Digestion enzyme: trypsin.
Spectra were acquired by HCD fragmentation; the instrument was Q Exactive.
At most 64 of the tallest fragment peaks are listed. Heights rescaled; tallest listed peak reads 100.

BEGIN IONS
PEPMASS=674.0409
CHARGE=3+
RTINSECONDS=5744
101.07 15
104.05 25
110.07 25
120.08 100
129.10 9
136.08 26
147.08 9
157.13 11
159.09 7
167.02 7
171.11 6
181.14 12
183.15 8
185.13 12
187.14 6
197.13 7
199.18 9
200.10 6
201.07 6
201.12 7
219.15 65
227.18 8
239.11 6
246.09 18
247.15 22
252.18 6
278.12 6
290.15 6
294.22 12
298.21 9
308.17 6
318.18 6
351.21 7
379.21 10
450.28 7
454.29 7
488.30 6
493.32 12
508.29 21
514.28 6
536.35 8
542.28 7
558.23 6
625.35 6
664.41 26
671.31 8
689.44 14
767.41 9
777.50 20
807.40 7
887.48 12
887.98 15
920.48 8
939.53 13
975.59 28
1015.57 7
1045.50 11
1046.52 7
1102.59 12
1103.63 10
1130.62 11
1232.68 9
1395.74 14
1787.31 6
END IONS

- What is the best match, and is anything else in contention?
  FVAAVHYEQPTIQIELR[Label:13C(6)], probability 99%

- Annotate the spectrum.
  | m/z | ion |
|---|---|
| 181.14 | y1 |
| 294.22 | y2 |
| 536.35 | y4 |
| 664.41 | y5 |
| 777.50 | y6 |
| 975.59 | y8 |
| 1103.63 | y9 |
| 1232.68 | y10 |
| 1395.74 | y11 |
| 887.48 | y15++ |
| 247.15 | b2 |
| 318.18 | b3 |
| 488.30 | b5 |
| 625.35 | b6 |
| 1045.50 | b9 |
| 920.48 | b16++ |
| 219.15 | a2 |
| 171.11 | internal-VA |
| 308.17 | internal-AVH |
| 379.21 | internal-AAVH |
| 558.23 | internal-HYEQ |
| 101.07 | immonium Q |
| 110.07 | immonium H |
| 120.08 | immonium F |
| 136.08 | immonium Y |
| 887.98 | y15++ iso1 |